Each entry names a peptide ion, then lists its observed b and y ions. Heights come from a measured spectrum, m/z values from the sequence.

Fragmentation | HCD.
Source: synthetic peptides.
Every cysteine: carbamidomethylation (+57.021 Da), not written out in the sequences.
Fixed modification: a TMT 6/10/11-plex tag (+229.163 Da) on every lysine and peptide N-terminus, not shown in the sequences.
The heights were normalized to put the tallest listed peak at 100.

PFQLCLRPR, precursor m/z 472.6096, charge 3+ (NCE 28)
175.119	40 [y1];
214.640	2 [y3^2];
271.182	23 [y4^2];
272.172	51 [y2];
327.223	5 [b1];
351.197	5 [y5^2];
407.739	6 [y6^2];
428.273	8 [y3];
471.769	10 [y7^2];
474.291	75 [b2];
541.357	9 [y4];
545.303	16 [y8^2];
572.829	27 [b7^2];
602.350	100 [b3];
621.355	40 [b8^2];
701.388	15 [y5];
715.434	44 [b4];
814.472	9 [y6];
875.465	14 [b5];
942.530	3 [y7];
988.549	3 [b6];
1089.599	5 [y8]

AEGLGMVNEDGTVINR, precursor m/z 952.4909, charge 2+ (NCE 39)
175.119	53 [y1];
289.162	9 [y2];
301.207	35 [b1];
402.246	24 [y3];
430.250	37 [b2];
487.271	42 [b3];
501.314	7 [y4];
600.355	19 [b4];
602.362	4 [y5];
657.377	39 [b5];
659.383	100 [y6];
774.410	10 [y7];
788.417	28 [b6];
887.486	22 [b7];
1017.496	5 [y9];
1116.564	6 [y10];
1245.598	5 [b10];
1247.605	10 [y11];
1304.626	8 [y12]

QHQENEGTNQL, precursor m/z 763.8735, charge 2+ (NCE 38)
132.102	5 [y1];
260.160	10 [y2];
358.229	59 [b1];
374.203	6 [y3];
433.720	64 [b5^2];
495.288	100 [b2];
498.241	76 [b6^2];
526.752	58 [b7^2];
577.275	13 [b8^2];
623.346	64 [b3];
634.297	33 [b9^2];
698.326	8 [b10^2];
752.389	60 [b4];
866.432	45 [b5];
995.474	34 [b6];
1052.496	23 [b7];
1153.544	10 [b8];
1267.586	14 [b9]

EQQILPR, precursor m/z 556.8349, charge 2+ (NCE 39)
175.119	35 [y1];
272.172	33 [y2];
359.213	27 [b1];
385.256	11 [y3];
487.271	23 [b2];
498.340	11 [y4];
615.330	100 [b3];
626.398	6 [y5];
728.414	74 [b4];
754.457	31 [y6];
841.498	46 [b5]

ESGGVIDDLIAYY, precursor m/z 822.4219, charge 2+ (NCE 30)
182.081	8 [y1];
345.145	34 [y2];
359.213	3 [b1];
416.182	3 [y3];
446.245	2 [b2];
503.266	2 [b3];
560.288	4 [b4];
659.356	67 [b5];
772.440	20 [b6];
887.467	10 [b7];
1002.494	100 [b8];
1115.578	65 [b9];
1228.662	20 [b10];
1299.699	16 [b11]

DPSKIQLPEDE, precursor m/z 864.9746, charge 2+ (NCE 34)
148.060	2 [y1];
263.087	3 [y2];
345.197	63 [b1];
392.130	2 [y3];
442.250	1 [b2];
489.183	23 [y4];
500.316	21 [b5^2];
529.282	2 [b3];
564.345	100 [b6^2];
602.267	3 [y5];
620.887	41 [b7^2];
669.413	1 [b8^2];
733.935	6 [b9^2];
791.448	14 [b10^2];
886.540	5 [b4];
999.624	4 [b5];
1127.682	8 [b6];
1240.767	3 [b7];
1384.752	4 [y10]